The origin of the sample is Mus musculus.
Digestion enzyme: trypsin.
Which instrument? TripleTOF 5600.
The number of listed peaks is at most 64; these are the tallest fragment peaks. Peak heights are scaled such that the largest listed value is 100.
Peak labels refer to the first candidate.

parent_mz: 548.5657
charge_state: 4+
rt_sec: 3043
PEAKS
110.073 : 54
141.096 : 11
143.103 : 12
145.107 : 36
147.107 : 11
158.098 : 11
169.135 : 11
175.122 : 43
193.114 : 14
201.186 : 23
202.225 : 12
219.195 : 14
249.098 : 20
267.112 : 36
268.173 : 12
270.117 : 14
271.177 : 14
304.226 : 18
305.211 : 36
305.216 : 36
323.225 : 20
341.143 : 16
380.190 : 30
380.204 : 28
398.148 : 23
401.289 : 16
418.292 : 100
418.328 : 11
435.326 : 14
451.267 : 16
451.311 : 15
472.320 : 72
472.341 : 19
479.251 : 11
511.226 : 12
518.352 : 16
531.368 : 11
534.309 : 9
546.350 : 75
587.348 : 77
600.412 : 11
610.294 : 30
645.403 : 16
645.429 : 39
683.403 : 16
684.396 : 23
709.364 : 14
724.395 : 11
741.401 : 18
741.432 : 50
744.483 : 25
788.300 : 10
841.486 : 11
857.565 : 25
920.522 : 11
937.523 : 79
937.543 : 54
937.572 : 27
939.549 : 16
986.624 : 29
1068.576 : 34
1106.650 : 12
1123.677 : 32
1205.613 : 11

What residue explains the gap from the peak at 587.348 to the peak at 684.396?
Gap: 97.048 | Match: proline (P) | Residue mass: 97.053

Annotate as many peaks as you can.
110.073: immonium H; 175.122: y1; 271.177: y2-NH3; 305.211: tag ion; 341.143: GPDA internal; 380.190: LEH internal; 398.148: EHM internal; 401.289: y3; 418.292: b1; 472.320: y4; 518.352: a2; 546.350: b2; 587.348: y5; 645.429: b3; 684.396: y6; 724.395: y13++; 741.432: y7; 744.483: b4; 857.565: b5; 920.522: y9-NH3; 937.543: y9; 986.624: b6; 1068.576: y10; 1106.650: b7-NH3; 1123.677: b7

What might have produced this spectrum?
[iTRAQ8plex]-LQVVLEHMPVGPDAILR
Assignment confidence: 99%

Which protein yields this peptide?
Large proline-rich protein BAG6 (Bag6, Q9Z1R2), residues 944 to 960.

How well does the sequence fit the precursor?
The calculated m/z equals 548.5698; accordingly, the error equals -7.5 ppm.

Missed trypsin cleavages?
Count: 0.